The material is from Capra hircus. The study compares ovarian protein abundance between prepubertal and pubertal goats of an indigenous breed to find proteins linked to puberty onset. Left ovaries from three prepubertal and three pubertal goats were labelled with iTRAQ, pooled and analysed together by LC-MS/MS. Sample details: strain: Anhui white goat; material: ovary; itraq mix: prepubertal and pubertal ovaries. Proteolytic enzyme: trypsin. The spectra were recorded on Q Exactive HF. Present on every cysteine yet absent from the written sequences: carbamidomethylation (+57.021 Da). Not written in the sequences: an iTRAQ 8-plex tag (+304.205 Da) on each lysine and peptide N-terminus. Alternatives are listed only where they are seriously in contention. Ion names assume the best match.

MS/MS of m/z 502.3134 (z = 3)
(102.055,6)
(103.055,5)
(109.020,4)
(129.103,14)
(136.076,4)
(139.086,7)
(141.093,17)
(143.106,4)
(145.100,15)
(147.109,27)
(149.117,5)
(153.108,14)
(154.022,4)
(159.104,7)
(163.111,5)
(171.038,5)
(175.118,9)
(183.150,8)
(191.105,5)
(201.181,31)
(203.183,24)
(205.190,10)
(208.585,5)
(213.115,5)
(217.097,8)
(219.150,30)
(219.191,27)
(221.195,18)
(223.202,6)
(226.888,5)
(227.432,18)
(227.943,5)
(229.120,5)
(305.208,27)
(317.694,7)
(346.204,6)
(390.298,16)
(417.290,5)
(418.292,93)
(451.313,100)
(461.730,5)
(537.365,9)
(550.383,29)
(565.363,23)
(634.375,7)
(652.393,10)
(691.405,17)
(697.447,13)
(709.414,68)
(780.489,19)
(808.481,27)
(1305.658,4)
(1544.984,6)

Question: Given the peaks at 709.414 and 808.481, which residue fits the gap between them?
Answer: Spacing 99.067 -> valine (V), residue mass 99.068.

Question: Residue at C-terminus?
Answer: K, that is, lysine.

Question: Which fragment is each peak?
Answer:
m/z 451.313: y1
m/z 550.383: y2
m/z 697.447: y3
m/z 418.292: b1
m/z 565.363: b2
m/z 652.393: b3
m/z 709.414: b4
m/z 808.481: b5
m/z 634.375: b3-H2O
m/z 691.405: b4-H2O
m/z 390.298: a1
m/z 537.365: a2
m/z 780.489: a5

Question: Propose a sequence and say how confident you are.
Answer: {"IFSGVFVK": "99%"}

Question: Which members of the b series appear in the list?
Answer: b1, b2, b3, b4 and b5.